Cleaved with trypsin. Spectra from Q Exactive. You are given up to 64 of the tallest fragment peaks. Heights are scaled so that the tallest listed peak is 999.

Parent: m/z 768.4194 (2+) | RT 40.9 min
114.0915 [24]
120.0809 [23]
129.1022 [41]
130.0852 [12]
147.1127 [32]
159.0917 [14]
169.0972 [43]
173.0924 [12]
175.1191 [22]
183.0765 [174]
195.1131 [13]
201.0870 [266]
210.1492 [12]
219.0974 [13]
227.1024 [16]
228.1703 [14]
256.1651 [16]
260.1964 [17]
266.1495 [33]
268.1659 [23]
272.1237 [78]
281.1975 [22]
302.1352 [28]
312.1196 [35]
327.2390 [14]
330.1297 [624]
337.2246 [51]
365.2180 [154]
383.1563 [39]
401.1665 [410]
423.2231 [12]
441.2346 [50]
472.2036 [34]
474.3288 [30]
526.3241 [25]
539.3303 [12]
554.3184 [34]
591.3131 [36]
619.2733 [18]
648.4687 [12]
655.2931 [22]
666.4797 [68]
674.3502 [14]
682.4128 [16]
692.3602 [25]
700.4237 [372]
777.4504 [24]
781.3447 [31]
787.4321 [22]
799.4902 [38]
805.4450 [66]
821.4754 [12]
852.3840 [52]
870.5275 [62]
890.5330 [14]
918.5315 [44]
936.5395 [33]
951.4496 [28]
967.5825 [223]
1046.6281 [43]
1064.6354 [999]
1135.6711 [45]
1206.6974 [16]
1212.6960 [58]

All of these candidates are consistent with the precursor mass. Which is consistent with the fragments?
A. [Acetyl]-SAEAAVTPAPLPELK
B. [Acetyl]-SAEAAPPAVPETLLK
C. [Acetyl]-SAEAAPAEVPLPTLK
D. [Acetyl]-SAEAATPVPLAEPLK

Option B.

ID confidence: very strong, 99%
Fragment annotation:
1064.6354	y(10)
330.1297	b(3)
401.1665	b(4)
700.4237	y(6)
201.0870	b(2)
967.5825	y(9)
183.0765	b(2)-H2O
365.2180	internal PPAV
272.1237	internal AEA
870.5275	y(8)
441.2346	internal PETL
1135.6711	y(11)
169.0972	internal AP
1046.6281	y(10)-H2O
129.1022	y(1)-H2O
383.1563	b(4)-H2O
799.4902	y(7)
591.3131	internal PPAVPE
312.1196	b(3)-H2O
472.2036	b(5)
554.3184	internal PETLL
266.1495	internal APP
147.1127	y(1)
474.3288	y(4)
302.1352	a(3)
268.1659	internal PAV
260.1964	y(2)
227.1024	internal PE
682.4128	y(6)-H2O
195.1131	internal PP
173.0924	a(2)
130.0852	y(1)-NH3